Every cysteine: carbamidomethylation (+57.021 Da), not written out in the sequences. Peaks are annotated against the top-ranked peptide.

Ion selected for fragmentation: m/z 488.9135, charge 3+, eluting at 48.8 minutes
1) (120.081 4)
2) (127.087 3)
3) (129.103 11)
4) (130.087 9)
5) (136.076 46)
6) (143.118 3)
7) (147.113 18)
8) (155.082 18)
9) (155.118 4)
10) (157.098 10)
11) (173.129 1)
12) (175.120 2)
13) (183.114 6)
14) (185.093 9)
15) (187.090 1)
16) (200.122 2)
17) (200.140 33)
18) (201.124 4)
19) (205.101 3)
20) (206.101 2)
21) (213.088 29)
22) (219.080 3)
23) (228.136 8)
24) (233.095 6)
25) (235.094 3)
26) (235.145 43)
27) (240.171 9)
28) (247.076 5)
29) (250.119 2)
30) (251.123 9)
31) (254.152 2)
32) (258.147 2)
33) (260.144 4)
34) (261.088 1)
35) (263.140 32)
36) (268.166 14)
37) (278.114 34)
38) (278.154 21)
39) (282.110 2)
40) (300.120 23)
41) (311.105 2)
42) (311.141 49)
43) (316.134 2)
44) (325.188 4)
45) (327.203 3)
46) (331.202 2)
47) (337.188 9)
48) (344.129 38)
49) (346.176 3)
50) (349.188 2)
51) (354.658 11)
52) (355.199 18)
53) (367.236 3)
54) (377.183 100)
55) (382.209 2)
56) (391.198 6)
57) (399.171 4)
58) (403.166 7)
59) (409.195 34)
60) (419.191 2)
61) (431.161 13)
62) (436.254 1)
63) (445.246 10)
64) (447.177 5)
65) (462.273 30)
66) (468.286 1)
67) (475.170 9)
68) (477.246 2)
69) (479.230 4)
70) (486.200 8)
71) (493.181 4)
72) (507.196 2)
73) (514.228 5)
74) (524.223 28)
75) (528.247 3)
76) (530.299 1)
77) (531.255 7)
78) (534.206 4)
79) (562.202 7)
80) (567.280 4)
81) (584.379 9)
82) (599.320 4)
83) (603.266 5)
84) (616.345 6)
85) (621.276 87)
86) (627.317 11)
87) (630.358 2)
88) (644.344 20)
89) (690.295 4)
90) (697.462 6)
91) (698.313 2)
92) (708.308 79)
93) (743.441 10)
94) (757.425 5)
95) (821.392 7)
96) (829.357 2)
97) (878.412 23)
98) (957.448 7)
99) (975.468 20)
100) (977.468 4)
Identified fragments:
int PG-CO: 127.087
y1-H2O: 129.103
y1-NH3: 130.087
immonium Y: 136.076
y1: 147.113
int PG: 155.082
int SP-CO: 157.098
int IS-CO: 173.129
int IS-H2O: 183.114
int SP: 185.093
int NI-CO: 200.140
int IS: 201.124
y3^2+: 205.101
int PD: 213.088
int DM-CO: 219.080
int NI: 228.136
a2: 235.145
int DM: 247.076
int YN-CO: 250.119
int GIS: 258.147
y2-H2O: 260.144
b2: 263.140
int IPG: 268.166
int YN: 278.114
y2: 278.154
int SPD-H2O: 282.110
int SPD: 300.120
y5^2+: 311.141
int NIP: 325.188
int PDM: 344.129
a3: 349.188
y6^2+: 354.658
int PGIS: 355.199
b3: 377.183
int NIPG: 382.209
int YNI: 391.198
y3: 409.195
int SPDM: 431.161
int PDMM: 475.170
y9-H2O^2+: 479.230
y4-NH3: 507.196
y4: 524.223
int PGISPD: 567.280
y5-H2O: 603.266
a6: 616.345
y5: 621.276
b6-NH3: 627.317
b6: 644.344
y6-H2O: 690.295
y6: 708.308
b7: 757.425
y7: 821.392
y8: 878.412
y9-H2O: 957.448
y9: 975.468
Candidates: {"VYNIPGISPDMMK": "high"}
Elemental formula: C65H105N15O19S2; Theoretical neutral mass: 1463.7153 Da; Taxon: Homo sapiens; Observed mass: 1463.719 Da

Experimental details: Sample source (organism): Homo sapiens. The proteins underwent trypsin digestion. Fragmentation mode: HCD.